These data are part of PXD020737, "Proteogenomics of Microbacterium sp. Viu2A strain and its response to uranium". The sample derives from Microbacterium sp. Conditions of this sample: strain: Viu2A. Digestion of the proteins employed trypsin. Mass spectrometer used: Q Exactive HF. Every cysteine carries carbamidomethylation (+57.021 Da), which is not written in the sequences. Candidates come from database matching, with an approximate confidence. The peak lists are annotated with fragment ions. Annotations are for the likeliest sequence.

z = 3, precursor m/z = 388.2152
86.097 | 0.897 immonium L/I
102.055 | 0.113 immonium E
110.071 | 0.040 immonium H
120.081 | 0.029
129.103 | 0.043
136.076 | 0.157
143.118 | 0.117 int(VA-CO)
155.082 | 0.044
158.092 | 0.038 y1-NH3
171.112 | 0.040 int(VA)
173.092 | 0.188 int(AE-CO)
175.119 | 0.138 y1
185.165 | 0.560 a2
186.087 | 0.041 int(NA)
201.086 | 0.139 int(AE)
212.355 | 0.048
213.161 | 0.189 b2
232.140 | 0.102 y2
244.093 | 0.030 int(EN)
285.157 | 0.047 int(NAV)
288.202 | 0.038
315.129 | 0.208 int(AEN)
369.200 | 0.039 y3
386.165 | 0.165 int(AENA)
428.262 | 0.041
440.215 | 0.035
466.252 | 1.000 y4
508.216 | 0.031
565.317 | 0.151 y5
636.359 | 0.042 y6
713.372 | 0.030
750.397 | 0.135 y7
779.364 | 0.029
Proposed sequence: IVAENAVPHGR
Confidence: 99%
PTMs: none
Formula: C50H83N17O15
Error: -1.4 ppm
Bond coverage: 8 of 10
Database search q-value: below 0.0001
Residues whose order the peaks leave open: I1-V2, A3-E4